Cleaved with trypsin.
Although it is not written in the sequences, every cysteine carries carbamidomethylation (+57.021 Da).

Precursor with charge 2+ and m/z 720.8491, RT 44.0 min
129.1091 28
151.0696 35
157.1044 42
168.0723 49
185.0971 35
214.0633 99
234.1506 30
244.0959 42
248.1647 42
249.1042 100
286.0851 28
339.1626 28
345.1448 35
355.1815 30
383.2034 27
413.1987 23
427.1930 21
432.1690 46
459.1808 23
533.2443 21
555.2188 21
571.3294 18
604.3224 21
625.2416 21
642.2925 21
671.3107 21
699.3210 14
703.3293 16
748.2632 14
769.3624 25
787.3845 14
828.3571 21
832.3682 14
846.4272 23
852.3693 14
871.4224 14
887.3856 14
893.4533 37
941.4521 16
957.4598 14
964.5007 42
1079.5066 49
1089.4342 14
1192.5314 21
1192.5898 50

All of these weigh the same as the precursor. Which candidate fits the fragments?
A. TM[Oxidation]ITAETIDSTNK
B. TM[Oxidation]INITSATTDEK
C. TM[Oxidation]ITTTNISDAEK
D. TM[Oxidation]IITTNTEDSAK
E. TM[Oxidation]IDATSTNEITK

Option E.

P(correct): 99%
Fragment assignments:
  248.1647 y2 +TK
  604.3224 y5 +NEI
  893.4533 y8 +TST
  964.5007 y9 +A
  1079.5066 y10 +D
  1192.5898 y11 +I
  413.1987 b4-CH4SO
  459.1808 b4-H2O